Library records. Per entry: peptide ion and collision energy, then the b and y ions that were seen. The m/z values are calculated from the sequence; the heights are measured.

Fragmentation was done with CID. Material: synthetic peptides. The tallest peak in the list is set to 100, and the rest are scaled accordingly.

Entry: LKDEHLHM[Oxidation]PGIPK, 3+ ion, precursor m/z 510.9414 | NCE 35
147.113 4 y_1
242.186 21 b_2
243.632 4 b_4^2
244.166 30 y_2
312.161 2 b_5^2
329.683 2 y_6^2
357.213 9 b_3
398.213 17 y_7^2
414.271 4 y_4
437.233 17 b_7^2
454.755 38 y_8^2
486.256 9 b_4
523.284 9 y_9^2
559.277 4 b_9^2
587.805 19 y_10^2
623.315 11 b_5
644.329 79 b_11^2
645.319 100 y_11^2
658.359 13 y_6
692.856 9 b_12^2
709.366 32 y_12^2
736.399 8 b_6
795.418 8 y_7
873.458 4 b_7
908.502 2 y_8

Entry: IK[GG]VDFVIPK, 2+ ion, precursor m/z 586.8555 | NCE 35
244.166 61 y_2
356.229 19 b_2
357.250 14 y_3
408.734 2 b_6^2
455.298 15 b_3
456.318 4 y_4
513.803 1 b_8^2
530.313 36 y_8^2
570.325 14 b_4
603.386 14 y_5
717.393 4 b_5
718.413 25 y_6
816.461 22 b_6
817.482 100 y_7
929.545 99 b_7
1026.598 1 b_8
1059.620 4 y_8

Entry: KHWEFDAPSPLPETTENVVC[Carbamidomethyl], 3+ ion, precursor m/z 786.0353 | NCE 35
278.117 3 y_2
422.193 2 b_6^2
457.711 3 b_7^2
549.754 7 b_9^2
654.822 35 b_11^2
703.349 1 b_12^2
721.319 2 y_6
767.870 1 b_13^2
843.378 1 b_6
914.416 1 b_7
933.439 2 b_16^2
990.460 5 b_17^2
1039.995 52 b_18^2
1048.462 14 y_9
1089.529 100 b_19^2
1258.598 3 y_11
1442.683 1 y_13

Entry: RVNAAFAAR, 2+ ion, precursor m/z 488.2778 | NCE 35
175.119 63 y_1
246.156 5 y_2
256.177 4 b_2
317.193 6 y_3
330.185 6 b_6^2
365.703 9 b_7^2
370.220 6 b_3
441.257 14 b_4
464.262 8 y_4
512.294 34 b_5
535.299 14 y_5
606.336 18 y_6
659.362 59 b_6
720.379 51 y_7
730.399 77 b_7
801.437 100 b_8
819.447 65 y_8

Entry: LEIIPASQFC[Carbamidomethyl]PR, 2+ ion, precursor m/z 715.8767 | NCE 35
243.134 11 b_2
272.172 2 y_2
356.218 26 b_3
432.202 3 y_3
469.302 19 b_4
481.729 13 y_8^2
538.271 6 y_9^2
579.271 3 y_4
594.813 3 y_10^2
637.392 2 b_6
707.329 4 y_5
794.361 3 y_6
852.483 2 b_8
865.398 2 y_7
962.451 100 y_8
999.551 3 b_9
1075.535 5 y_9
1159.582 4 b_10
1188.619 4 y_10

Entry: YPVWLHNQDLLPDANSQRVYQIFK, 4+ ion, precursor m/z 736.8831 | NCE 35
261.123 1 b_2
360.192 1 b_3
519.761 2 b_8^2
522.607 20 y_13^3
560.302 3 y_14^3
577.275 13 b_9^2
584.827 1 y_9^2
633.817 7 b_10^2
636.339 1 y_16^3
641.849 1 y_10^2
659.355 2 b_5
677.367 9 y_11^2
679.025 2 y_17^3
690.359 8 b_11^2
698.387 2 y_5
716.692 2 b_18^3
762.726 4 y_19^3
783.407 100 y_13^2
796.414 3 b_6
797.456 2 y_6
800.420 5 y_20^3
839.949 15 y_14^2
846.756 2 b_21^3
862.447 25 y_21^3
884.450 1 b_22^3
895.470 34 y_22^3
896.491 18 y_15^2
910.457 2 b_7
927.821 11 y_23^3
954.005 9 y_16^2
1018.034 1 y_17^2
1266.627 2 b_10
1379.711 2 b_11

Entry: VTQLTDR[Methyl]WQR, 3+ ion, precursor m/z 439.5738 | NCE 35
201.123 9 b_2
329.182 2 b_3
330.190 4 y_4^2
387.704 2 y_5^2
494.770 15 y_7^2
558.799 100 y_8^2
609.323 33 y_9^2

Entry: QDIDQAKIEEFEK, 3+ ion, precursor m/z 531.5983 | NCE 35
397.700 31 y_6^2
423.224 15 y_3
456.743 8 b_8^2
461.748 23 y_7^2
497.266 54 y_8^2
521.264 8 b_9^2
552.266 69 y_4
561.295 54 y_9^2
618.809 100 y_10^2
675.351 69 y_11^2
681.309 46 y_5
723.841 8 b_12^2
732.864 15 y_12^2
794.393 31 y_6

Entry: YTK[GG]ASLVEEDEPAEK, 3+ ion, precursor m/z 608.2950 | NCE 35
254.132 1 b_3^2
265.118 10 b_2
276.155 4 y_2
344.661 3 y_6^2
347.193 4 y_3
389.708 8 b_6^2
409.182 8 y_7^2
439.243 40 b_7^2
444.245 100 y_4
473.704 33 y_8^2
503.764 48 b_8^2
507.256 11 b_3
523.238 32 y_9^2
568.285 36 b_9^2
573.288 37 y_5
578.293 12 b_4
579.780 8 y_10^2
623.296 5 y_11^2
625.799 23 b_10^2
658.814 6 y_12^2
665.325 8 b_5
688.315 87 y_6
690.320 37 b_11^2
738.846 2 b_12^2
774.365 8 b_13^2
778.409 58 b_6
779.883 55 y_13^2
817.357 87 y_7
830.407 12 y_14^2
838.886 35 b_14^2
877.478 66 b_7
946.400 82 y_8
1006.520 14 b_8
1045.468 5 y_9

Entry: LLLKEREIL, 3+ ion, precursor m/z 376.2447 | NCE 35
132.102 2 y_1
227.175 11 b_2
394.237 3 y_6^2
441.774 3 b_7^2
450.779 100 y_7^2
498.316 12 b_8^2
507.321 41 y_8^2

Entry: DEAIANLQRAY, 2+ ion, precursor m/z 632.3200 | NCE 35
182.081 3 y_1
245.077 15 b_2
253.118 13 y_2
316.114 30 b_3
409.219 34 y_3
429.198 21 b_4
474.767 2 y_8^2
500.235 13 b_5
506.265 78 b_9^2
510.285 7 y_9^2
537.278 29 y_4
541.783 100 b_10^2
614.278 7 b_6
650.362 11 y_5
727.362 15 b_7
764.405 25 y_6
835.442 52 y_7
855.421 12 b_8
948.526 9 y_8
1011.522 27 b_9
1019.563 4 y_9
1082.559 17 b_10

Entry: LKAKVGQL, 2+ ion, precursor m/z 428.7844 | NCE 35
242.186 18 b_2
313.223 3 b_3
317.182 1 y_3
363.237 6 b_7^2
372.242 35 y_7^2
416.250 3 y_4
441.318 2 b_4
540.387 3 b_5
544.345 7 y_5
597.408 2 b_6
615.382 100 y_6
725.467 3 b_7
743.477 4 y_7